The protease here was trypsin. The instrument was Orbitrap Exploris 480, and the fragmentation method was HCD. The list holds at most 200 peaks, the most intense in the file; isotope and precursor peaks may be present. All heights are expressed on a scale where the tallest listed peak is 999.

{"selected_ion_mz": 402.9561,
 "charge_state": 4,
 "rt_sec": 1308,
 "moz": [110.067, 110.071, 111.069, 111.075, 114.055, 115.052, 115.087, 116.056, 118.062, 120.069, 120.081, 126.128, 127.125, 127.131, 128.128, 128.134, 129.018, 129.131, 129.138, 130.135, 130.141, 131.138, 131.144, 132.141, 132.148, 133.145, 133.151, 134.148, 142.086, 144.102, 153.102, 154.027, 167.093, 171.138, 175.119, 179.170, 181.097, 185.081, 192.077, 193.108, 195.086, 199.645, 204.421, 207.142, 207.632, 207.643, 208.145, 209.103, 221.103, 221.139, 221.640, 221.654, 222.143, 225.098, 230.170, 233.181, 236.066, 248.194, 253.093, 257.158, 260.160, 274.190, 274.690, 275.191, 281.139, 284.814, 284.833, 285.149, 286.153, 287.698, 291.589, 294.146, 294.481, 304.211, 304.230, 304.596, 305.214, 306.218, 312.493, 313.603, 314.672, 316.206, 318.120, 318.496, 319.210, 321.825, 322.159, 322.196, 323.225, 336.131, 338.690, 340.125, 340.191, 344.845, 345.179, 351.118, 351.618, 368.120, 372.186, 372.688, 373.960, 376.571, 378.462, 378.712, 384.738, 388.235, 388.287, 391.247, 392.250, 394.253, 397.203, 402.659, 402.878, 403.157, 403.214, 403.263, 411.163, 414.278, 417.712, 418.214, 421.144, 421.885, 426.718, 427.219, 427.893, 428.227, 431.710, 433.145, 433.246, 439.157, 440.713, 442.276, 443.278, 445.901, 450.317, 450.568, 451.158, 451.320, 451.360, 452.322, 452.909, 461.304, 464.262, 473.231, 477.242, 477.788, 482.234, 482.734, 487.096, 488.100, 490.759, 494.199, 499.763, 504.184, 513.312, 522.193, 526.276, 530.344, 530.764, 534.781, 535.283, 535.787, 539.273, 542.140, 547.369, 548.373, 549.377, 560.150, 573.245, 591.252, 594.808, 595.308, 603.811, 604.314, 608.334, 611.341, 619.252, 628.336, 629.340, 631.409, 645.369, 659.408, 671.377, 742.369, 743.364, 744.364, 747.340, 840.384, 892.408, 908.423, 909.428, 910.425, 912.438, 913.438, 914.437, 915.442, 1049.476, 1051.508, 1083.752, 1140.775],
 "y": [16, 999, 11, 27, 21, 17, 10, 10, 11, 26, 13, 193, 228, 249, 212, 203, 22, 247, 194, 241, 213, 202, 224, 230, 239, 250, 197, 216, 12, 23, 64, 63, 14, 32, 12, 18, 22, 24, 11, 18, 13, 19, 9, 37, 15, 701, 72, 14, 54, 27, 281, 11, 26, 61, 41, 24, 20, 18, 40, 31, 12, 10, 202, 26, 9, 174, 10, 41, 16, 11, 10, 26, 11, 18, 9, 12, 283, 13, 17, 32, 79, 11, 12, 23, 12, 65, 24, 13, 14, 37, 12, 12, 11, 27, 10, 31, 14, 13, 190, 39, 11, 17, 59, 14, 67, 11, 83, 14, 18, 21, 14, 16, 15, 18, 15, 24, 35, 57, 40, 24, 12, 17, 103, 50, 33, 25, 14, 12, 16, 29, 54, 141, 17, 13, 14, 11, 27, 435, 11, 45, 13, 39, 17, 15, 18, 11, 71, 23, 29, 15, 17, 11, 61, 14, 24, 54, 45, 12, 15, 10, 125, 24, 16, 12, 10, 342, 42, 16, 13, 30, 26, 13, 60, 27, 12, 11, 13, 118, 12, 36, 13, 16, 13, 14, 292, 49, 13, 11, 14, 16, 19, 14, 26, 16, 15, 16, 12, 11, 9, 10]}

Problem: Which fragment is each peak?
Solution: y1 (451.320), y2 (548.373), y2++ (274.690), b1 (442.276), b1++ (221.640), b2 (513.312), b2++ (257.158), b3 (628.336), b3++ (314.672), b4 (743.364), b4++ (372.186), b5++ (440.713), b5+++ (294.146), y3-H3PO4 (631.409), y3-H3PO4++ (316.206), y4-H3PO4++ (384.738), y6-H3PO4++ (499.763), y7-H3PO4++ (535.283), b5-H2O++ (431.710), b6-H3PO4++ (482.234), b7-H3PO4++ (530.764), a1 (414.278), prec-H3PO4++++ (378.462), internal DH-CO (225.098), internal DH (253.093), internal DDH (368.120), internal ADDH (439.157), Imm-H (110.071), whole tag (305.214), tag reporter (126.128), tag reporter (127.125), tag reporter (127.131), tag reporter (128.128), tag reporter (128.134), tag reporter (129.131), tag reporter (129.138), tag reporter (130.135), tag reporter (130.141), tag reporter (131.138), tag reporter (131.144), tag reporter (132.141), tag reporter (132.148), tag reporter (133.145), tag reporter (133.151), tag reporter (134.148), Imm-H isotope (111.075), b1++ isotope (222.143), y2++ isotope (275.191), b5+++ isotope (294.481), whole tag isotope (306.218), b4++ isotope (372.688), prec-H3PO4++++ isotope (378.712), b1 isotope (443.278), y1 isotope (452.322), b6-H3PO4++ isotope (482.734), y7-H3PO4++ isotope (535.787), y2 isotope (549.377), b3 isotope (629.340), b4 isotope (744.364)

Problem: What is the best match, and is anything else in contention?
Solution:
  (tmtpro)-HADDHT(ph)PK(tmtpro)	0.99

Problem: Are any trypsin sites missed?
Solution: Missed cleavages: none.

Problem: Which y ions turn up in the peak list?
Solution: y1 and y2.

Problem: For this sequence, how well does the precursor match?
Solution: The expected m/z is 402.9561, making the error -0.1 ppm.

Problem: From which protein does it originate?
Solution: Tight junction protein 1 (TJP1, Q07157), residues 358 to 365.